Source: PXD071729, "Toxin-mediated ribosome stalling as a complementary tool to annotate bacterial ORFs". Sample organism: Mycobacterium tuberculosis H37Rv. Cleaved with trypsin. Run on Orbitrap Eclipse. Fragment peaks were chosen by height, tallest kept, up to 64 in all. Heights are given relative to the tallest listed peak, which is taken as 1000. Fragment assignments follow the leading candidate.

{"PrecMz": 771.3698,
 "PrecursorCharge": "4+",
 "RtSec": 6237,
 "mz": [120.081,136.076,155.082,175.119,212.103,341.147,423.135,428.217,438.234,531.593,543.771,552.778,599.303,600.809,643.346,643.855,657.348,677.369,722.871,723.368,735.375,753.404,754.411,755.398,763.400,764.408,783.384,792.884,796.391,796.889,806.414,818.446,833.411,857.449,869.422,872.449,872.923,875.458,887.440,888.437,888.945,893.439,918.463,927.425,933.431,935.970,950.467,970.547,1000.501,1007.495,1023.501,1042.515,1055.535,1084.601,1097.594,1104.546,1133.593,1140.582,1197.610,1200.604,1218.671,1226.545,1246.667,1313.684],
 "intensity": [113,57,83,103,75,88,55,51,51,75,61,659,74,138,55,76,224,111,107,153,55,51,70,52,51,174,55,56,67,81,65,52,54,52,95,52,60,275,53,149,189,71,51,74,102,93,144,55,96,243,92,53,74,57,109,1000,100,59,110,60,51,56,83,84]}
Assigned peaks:
- 175.119: y1
- 677.369: y6
- 764.408: y7
- 893.439: y8
- 950.467: y9
- 1007.495: y10
- 1104.546: y11
- 552.778: y11^2
- 857.449: b8
- 970.547: b9
- 1200.604: b11
- 600.809: b11^2
- 1313.684: b12
- 657.348: b12^2
- 722.871: b13^2
- 796.391: b14^2
- 933.431: b17^2
- 543.771: y11-18^2
- 155.082: internal-PG
- 212.103: internal-NP
- 341.147: internal-PGGE
- 120.081: immonium F
- 723.368: b13^2 isotope
- 796.889: b14^2 isotope
ID: VPALNPHQIDDLMM[Oxidation]GC[Carbamidomethyl]GLPGGESGFNIAR
Confidence: probable
Lower-ranked matches: VPALNPHQIDDLM[Oxidation]MGC[Carbamidomethyl]GLPGGESGFNIAR - unlikely
Positional isomers that this scan does not fully resolve.
Chemical formula: C131H208N38O42S3
Monoisotopic mass: 3081.4470 Da
Backbone bonds with an ion: 14 of 28
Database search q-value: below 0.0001
Neutral mass: 3081.450 Da